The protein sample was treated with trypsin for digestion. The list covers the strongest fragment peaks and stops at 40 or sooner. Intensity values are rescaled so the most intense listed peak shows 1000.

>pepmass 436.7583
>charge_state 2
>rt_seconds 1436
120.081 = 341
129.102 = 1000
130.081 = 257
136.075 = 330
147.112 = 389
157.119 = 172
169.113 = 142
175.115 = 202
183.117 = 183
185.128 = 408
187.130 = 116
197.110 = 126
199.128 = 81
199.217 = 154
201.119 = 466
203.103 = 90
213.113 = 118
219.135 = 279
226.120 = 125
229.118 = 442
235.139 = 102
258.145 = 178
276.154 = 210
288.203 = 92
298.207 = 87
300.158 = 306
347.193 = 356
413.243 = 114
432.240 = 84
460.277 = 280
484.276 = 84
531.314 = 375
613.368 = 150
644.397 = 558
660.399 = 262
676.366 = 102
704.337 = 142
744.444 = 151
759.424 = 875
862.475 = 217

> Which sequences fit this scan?
IDLALAEK - 98%

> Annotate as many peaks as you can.
129.102 y1-H2O | 147.112 y1 | 229.118 b2 | 258.145 y2-H2O | 276.154 y2 | 300.158 int. DLA | 347.193 y3 | 413.243 b4 | 460.277 y4 | 531.314 y5 | 644.397 y6 | 759.424 y7

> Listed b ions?
b2 and b4.

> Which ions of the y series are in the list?
y1, y2, y3, y4, y5, y6 and y7.

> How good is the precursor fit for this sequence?
Theoretical m/z = 436.7580, thus error = +0.6 ppm.